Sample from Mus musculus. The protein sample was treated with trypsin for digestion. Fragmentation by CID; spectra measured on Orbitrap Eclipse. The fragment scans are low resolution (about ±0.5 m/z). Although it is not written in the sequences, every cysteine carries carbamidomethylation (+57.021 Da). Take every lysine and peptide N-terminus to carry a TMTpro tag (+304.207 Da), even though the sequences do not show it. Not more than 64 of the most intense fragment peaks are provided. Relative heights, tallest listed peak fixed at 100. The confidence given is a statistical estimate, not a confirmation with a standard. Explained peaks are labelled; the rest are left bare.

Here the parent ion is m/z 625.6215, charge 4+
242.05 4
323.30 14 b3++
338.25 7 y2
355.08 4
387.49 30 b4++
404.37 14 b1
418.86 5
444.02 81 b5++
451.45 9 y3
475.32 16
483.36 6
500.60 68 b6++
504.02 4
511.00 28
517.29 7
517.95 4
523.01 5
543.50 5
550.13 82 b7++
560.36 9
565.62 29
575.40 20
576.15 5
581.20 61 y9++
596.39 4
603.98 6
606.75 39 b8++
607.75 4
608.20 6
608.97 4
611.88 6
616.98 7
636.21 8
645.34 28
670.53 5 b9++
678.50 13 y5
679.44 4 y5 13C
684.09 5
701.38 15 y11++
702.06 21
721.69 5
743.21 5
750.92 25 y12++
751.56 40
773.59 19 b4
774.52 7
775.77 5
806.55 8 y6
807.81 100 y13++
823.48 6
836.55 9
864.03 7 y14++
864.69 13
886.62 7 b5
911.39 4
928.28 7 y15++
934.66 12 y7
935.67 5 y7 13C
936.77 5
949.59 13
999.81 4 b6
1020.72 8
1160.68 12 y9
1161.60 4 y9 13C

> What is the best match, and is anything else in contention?
VLQQLLVLQPEQQLNIYR [99%]

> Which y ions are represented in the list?
y2, y3, y5, y6, y7, y9, y11, y12, y13, y14 and y15.